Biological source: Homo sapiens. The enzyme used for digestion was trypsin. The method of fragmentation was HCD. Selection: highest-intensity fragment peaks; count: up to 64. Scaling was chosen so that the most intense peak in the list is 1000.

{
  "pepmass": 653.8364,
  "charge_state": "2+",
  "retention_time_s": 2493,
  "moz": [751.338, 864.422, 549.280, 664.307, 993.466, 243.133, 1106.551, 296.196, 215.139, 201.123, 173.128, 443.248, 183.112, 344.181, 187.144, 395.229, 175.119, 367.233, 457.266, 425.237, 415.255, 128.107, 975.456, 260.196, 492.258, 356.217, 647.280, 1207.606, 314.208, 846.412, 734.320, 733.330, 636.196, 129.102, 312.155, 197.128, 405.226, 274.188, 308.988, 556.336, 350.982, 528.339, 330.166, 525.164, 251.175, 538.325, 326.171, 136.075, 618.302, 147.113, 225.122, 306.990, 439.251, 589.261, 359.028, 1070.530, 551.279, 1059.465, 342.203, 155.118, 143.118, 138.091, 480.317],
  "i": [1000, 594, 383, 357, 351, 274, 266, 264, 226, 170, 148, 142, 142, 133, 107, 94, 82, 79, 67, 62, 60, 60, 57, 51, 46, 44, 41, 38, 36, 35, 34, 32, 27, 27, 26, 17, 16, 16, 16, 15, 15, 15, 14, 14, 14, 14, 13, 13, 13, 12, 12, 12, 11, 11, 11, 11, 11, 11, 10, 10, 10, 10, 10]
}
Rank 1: VTLELSN[+0.9840]GSMVR, 99%
Formula: C54H95N15O20S | Calculated mass: 1305.6599 Da | Share of listed intensity explained: 90% | Bonds covered: 11 of 11 | Protein: Anaphase-promoting complex subunit 1 (ANAPC1, Q9H1A4) | Protein positions: 595-606 | Precursor neutral mass: 1305.658 Da | Residues whose order the peaks leave open: none
Annotated peaks:
mz,ion
175.119,y1+
274.188,y2+
405.226,y3+
492.258,y4+
549.280,y5+
664.307,y6+
751.338,y7+
864.422,y8+
993.466,y9+
1106.551,y10+
1207.606,y11+
201.123,b2+
314.208,b3+
443.248,b4+
556.336,b5+
647.280,y6-NH3+
733.330,y7-H2O+
734.320,y7-NH3+
846.412,y8-H2O+
975.456,y9-H2O+
183.112,b2-H2O+
296.196,b3-H2O+
425.237,b4-H2O+
538.325,b5-H2O+
173.128,a2+
415.255,a4+
528.339,a5+
187.144,TL-CO internal
197.128,TL-H2O internal
215.139,TL internal
225.122,LE-H2O internal
243.133,LE internal
312.155,ELS-H2O internal
326.171,TLE-H2O internal
330.166,ELS internal
344.181,TLE internal
356.217,LEL internal
457.266,TLEL internal